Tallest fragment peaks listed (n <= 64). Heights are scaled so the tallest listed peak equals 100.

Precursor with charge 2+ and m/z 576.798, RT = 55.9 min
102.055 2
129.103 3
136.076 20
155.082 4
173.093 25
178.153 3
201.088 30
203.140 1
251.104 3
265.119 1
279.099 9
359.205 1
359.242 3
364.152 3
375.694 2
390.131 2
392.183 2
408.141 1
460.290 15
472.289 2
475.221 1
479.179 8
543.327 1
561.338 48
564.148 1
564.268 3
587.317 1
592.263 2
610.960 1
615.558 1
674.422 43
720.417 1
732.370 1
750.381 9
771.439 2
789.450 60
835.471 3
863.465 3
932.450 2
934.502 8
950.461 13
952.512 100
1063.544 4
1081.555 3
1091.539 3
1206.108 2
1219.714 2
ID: AEYDLTTRIA
Posterior probability: 99%
Close rivals: none
Modifications: none; Elemental formula: C50H81N13O18; Monoisotopic mass: 1151.5823 Da; Matched intensity: 91%; Backbone bonds with an ion: 9 of 9; Protein: Eukaryotic translation initiation factor 3 subunit E (EIF3E, P60228); Residues: 2-11; Measured neutral mass: 1151.581 Da
Annotation: 203.140 -> y2 | 359.242 -> y3 | 460.290 -> y4 | 561.338 -> y5 | 674.422 -> y6 | 789.450 -> y7 | 952.512 -> y8 | 1081.555 -> y9 | 201.088 -> b2 | 364.152 -> b3 | 479.179 -> b4 | 592.263 -> b5 | 950.461 -> b8 | 1063.544 -> b9 | 543.327 -> y5-H2O | 771.439 -> y7-H2O | 934.502 -> y8-H2O | 932.450 -> b8-H2O | 173.093 -> a2 | 564.268 -> a5 | 251.104 -> internal-YD-CO | 279.099 -> internal-YD | 359.205 -> internal-TTR | 390.131 -> internal-EYD-H2O | 392.183 -> internal-YDL | 408.141 -> internal-EYD | 472.289 -> internal-LTTR | 102.055 -> imm(E) | 136.076 -> imm(Y)

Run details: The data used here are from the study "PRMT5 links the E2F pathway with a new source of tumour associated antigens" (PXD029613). Sample from Homo sapiens. Sample details: strain: HCT116; material: colon cancer cells. Enzyme: none (no digestion step). The instrument in this experiment was Orbitrap Fusion Lumos.